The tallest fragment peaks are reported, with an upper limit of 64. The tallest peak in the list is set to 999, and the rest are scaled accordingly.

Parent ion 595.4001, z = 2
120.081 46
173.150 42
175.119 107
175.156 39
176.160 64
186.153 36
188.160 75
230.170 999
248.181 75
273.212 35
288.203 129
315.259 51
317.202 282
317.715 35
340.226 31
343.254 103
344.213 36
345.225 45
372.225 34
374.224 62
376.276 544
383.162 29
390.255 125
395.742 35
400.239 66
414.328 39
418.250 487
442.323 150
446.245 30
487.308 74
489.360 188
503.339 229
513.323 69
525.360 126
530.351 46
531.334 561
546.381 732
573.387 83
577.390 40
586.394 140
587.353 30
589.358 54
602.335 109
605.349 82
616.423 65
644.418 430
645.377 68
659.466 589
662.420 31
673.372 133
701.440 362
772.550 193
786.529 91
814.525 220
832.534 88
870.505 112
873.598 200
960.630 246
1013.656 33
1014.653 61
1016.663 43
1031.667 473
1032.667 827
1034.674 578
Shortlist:
1) [TMT6plex]-STLIGLK[TMT6plex] | 0.75
2) [TMT6plex]-STILGLK[TMT6plex] | 0.20
I/L variants: identical fragment masses.
Annotated peaks, taking the likeliest candidate: 230.170 = cleaved tag | 317.202 = b1 | 376.276 = y1 | 390.255 = a2 | 400.239 = b2-H2O | 418.250 = b2 | 489.360 = y2 | 503.339 = a3 | 513.323 = b3-H2O | 531.334 = b3 | 546.381 = y3 | 586.394 = precursor-H2O++ | 616.423 = a4 | 644.418 = b4 | 659.466 = y4 | 701.440 = b5 | 772.550 = y5 | 786.529 = a6 | 814.525 = b6 | 873.598 = y6

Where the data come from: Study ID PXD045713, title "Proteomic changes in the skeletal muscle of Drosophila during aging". The sample originates from Drosophila melanogaster. Conditions of this sample: run type: fraction series; strain: w1118; material: thorax (skeletal muscle), male; mixed conditions: age 1 week and 8 weeks; fraction: 14. The proteins were cleaved with trypsin. The spectra come from Orbitrap Fusion, and fragmentation was by HCD.